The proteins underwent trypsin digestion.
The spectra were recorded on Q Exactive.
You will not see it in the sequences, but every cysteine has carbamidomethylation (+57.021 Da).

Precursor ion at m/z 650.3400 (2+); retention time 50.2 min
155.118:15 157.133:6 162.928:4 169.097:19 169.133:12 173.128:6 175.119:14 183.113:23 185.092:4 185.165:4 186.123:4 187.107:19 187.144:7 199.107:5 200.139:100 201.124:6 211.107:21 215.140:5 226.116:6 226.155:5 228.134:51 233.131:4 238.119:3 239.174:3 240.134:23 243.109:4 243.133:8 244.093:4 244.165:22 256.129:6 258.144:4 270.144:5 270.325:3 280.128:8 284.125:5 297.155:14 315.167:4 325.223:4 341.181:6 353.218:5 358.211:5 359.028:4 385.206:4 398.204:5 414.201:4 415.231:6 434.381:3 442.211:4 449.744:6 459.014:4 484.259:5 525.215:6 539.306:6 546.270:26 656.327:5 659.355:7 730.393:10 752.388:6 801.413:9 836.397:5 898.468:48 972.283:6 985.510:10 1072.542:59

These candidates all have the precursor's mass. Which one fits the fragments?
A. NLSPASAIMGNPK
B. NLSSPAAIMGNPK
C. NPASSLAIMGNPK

Option: B; peptide: NLSSPAAIMGNPK. The number of matched b and y ions is 10 for A, 13 for B and 6 for C.

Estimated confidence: 99%
Peak identities: internal PA at 169.10; internal LS-CO at 173.13; internal LS-H2O at 183.11; internal SP at 185.09; a2 at 200.14; internal LS at 201.12; b2-NH3 at 211.11; y2-H2O at 226.16; b2 at 228.13; internal SPA-H2O at 238.12; internal PAA at 240.13; y2 at 244.17; internal SPA at 256.13; b3-H2O at 297.16; b3 at 315.17; y3-NH3 at 341.18; internal PAAI at 353.22; y3 at 358.21; internal LSSP at 385.21; y4-NH3 at 398.20; y4 at 415.23; y9++ at 449.74; y10-H2O++ at 484.26; y5 at 546.27; y6 at 659.36; y7 at 730.39; y8 at 801.41; y9 at 898.47; y10 at 985.51; y11 at 1072.54